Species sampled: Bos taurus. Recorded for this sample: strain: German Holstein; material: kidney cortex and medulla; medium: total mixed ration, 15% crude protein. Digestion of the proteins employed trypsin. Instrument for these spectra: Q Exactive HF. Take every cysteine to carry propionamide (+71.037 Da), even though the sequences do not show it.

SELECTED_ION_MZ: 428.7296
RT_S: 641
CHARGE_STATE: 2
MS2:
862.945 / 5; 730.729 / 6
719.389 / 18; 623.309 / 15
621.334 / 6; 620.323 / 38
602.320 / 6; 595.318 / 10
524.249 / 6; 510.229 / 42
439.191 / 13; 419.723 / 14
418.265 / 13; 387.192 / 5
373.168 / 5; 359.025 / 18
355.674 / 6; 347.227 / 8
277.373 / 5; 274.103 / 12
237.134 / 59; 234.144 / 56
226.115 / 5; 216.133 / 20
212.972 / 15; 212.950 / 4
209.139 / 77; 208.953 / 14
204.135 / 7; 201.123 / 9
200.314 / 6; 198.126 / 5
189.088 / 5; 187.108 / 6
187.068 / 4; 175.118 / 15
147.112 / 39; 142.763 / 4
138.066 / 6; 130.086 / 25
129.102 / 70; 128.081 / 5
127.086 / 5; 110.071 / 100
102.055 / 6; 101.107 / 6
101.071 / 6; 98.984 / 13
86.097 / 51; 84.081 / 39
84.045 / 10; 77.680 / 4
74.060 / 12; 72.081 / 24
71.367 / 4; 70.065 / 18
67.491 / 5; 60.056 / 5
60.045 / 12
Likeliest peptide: HVSDAISK
Probability: 99%
Modifications: none; Calculated mass: 855.4450 Da; Error: -0.4 ppm; Matched intensity: 77%; Backbone bonds with an ion: 6 of 7
Annotation:
60.05 → Imm-S
72.08 → Imm-V
84.08 → Imm-K-NH3
86.10 → Imm-L/I
101.11 → Imm-K
110.07 → Imm-H
129.10 → y1-H2O
130.09 → y1-NH3
147.11 → y1
187.11 → VS internal
201.12 → y4-NH3^2+
209.14 → a2
216.13 → y2-H2O
234.14 → y2
237.13 → b2
274.10 → SDA internal
347.23 → y3
355.67 → b7^2+
373.17 → VSDA internal
418.27 → y4
419.72 → precursor-H2O^2+
439.19 → b4
510.23 → b5
595.32 → a6
620.32 → y6
623.31 → b6
719.39 → y7